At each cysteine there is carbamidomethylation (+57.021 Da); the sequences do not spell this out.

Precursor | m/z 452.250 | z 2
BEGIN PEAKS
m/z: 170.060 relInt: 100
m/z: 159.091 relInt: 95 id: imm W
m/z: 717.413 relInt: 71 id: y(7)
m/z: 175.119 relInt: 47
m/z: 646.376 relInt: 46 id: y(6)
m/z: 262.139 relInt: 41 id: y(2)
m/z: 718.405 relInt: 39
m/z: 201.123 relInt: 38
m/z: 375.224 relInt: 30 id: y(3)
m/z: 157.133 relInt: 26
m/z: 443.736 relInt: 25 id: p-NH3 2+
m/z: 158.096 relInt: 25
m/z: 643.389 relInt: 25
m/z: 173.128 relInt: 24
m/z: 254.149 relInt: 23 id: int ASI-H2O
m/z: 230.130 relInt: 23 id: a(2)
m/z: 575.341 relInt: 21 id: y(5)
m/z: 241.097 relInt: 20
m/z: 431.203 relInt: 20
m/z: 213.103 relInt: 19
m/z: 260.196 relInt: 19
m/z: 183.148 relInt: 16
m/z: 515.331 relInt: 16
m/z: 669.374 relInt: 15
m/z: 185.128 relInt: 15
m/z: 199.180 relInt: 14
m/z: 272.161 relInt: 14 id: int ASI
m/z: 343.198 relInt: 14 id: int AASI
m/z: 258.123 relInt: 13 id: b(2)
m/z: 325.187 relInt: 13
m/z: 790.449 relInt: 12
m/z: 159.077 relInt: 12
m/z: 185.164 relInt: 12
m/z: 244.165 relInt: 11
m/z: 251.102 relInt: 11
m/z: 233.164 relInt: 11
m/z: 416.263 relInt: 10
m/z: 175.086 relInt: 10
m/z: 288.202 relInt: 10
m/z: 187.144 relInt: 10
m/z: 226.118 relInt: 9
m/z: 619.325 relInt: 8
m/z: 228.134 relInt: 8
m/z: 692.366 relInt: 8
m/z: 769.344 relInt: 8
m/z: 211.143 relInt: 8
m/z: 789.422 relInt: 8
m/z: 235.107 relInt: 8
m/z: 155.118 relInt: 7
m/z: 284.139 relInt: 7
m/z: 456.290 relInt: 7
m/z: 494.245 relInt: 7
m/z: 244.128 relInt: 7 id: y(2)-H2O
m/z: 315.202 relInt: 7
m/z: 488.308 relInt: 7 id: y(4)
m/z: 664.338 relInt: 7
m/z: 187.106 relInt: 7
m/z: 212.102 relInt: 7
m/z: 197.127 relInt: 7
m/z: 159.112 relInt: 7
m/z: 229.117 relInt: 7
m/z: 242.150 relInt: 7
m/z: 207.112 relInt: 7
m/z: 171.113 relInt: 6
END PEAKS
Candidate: WAASIIDK
ID confidence: 0.99
Mods: none
Cleavages seen: 6 of 7
Measured neutral mass: 902.485 Da
Stretches of unproven order: D7-K8

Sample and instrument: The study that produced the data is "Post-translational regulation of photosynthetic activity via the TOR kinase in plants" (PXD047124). The sample derives from Nicotiana benthamiana. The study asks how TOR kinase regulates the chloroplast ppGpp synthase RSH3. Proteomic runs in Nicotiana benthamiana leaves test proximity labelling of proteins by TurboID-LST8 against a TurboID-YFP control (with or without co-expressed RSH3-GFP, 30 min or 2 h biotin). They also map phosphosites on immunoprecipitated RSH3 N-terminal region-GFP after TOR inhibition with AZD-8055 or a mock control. The sample: material: leaf; treatment: biotin labelling; time: 2 h; extract: streptavidin enrichment of biotinylated proteins. The peptides come from proteins digested with trypsin. Setup: Q Exactive, HCD.